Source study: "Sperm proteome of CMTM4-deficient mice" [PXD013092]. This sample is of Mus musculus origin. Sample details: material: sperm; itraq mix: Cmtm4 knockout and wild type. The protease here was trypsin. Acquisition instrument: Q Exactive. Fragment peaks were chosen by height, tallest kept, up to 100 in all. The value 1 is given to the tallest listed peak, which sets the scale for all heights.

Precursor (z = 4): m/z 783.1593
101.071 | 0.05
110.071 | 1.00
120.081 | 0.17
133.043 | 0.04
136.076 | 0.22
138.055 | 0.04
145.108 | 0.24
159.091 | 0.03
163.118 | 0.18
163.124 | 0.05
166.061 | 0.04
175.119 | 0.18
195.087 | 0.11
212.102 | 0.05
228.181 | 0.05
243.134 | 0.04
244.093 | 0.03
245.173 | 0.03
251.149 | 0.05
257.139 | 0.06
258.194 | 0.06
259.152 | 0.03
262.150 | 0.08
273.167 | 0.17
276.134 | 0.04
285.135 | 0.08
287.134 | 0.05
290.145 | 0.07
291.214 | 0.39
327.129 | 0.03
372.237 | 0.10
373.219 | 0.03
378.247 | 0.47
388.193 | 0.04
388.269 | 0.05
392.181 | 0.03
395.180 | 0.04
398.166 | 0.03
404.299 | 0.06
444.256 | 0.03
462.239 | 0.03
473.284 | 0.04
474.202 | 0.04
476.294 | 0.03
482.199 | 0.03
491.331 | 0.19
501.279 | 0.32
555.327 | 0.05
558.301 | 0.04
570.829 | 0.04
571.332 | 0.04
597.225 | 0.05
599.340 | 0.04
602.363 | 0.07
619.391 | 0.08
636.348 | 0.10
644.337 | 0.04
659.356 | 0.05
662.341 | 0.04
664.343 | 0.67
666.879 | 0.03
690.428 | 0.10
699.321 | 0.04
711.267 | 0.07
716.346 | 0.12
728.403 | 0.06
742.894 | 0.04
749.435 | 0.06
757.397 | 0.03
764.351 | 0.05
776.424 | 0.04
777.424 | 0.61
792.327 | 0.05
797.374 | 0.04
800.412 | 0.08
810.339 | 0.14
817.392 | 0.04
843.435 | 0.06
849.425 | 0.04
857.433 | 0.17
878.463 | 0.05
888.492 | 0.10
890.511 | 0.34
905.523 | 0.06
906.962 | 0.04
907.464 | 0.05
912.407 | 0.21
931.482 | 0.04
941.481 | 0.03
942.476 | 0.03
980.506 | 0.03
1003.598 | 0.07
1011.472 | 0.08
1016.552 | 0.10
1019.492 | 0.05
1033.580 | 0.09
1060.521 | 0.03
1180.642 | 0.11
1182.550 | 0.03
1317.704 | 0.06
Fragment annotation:
- Q immonium, 101.071
- H immonium, 110.071
- F immonium, 120.081
- Y immonium, 136.076
- whole tag, 145.108
- int HG, 195.087
- a1+, 245.173
- int IH, 251.149
- int HF-CO, 257.139
- b1+, 273.167
- int FQ, 276.134
- int HF, 285.135
- int QSA, 287.134
- y1+, 291.214
- b2+, 372.237
- y2+, 378.247
- int VEY, 392.181
- y7-H2O++, 444.256
- a3+, 473.284
- y3+, 491.331
- b3+, 501.279
- b8++, 570.829
- b8++ isotope, 571.332
- b9++, 599.340
- y4-NH3+, 602.363
- y4+, 619.391
- a4+, 636.348
- y10++, 659.356
- b4+, 664.343
- y5+, 690.428
- b12++, 742.894
- a5+, 749.435
- y12-NH3++, 757.397
- b5+, 777.424
- b13++, 800.412
- b14++, 857.433
- y7-NH3+, 888.492
- b6+, 890.511
- y7+, 905.523
- b15++, 906.962
- b15++ isotope, 907.464
- b7+, 1003.598
- y8-NH3+, 1016.552
- y8+, 1033.580
- y9+, 1180.642
- y10+, 1317.704
Ranked matches:
* [+144.1021]-QVEYLLIHGTADDNVHFQQSAQISK[+144.1021]: secure
PTMs: an iTRAQ 4-plex tag on the N-terminus and an iTRAQ 4-plex tag on K25; Calculated mass: 3128.6134 Da; Precursor mass error: -1.7 ppm; Share of listed intensity explained: 70%; Backbone bonds with an ion: 21 of 24; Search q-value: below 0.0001; Species: Mus musculus; Measured neutral mass: 3128.608 Da